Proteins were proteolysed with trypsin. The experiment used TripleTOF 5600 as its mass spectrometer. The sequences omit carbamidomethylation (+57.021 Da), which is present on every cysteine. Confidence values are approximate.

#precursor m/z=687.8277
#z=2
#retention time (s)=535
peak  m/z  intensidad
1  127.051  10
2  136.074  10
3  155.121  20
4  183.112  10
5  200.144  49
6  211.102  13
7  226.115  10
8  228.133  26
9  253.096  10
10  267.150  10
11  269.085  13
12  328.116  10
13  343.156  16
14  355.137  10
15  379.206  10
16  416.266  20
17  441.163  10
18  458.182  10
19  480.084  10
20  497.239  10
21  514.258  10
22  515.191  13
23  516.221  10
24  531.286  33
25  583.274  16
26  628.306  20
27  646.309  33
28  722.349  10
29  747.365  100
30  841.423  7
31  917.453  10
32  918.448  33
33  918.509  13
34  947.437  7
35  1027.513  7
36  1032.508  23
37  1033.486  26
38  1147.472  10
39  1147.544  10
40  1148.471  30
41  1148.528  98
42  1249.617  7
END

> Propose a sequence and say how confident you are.
NLDDGITDDQLR (0.99)

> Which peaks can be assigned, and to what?
416.266 is y_3 | 531.286 is y_4 | 646.309 is y_5 | 747.365 is y_6 | 917.453 is y_8 | 1032.508 is y_9 | 1147.544 is y_10 | 228.133 is b_2 | 343.156 is b_3 | 458.182 is b_4 | 628.306 is b_6 | 514.258 is y_4-NH3 | 441.163 is b_4-NH3

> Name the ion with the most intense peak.
m/z 747.365 is identified as y_6, representing the last 6 residues (TDDQLR), charge 1+.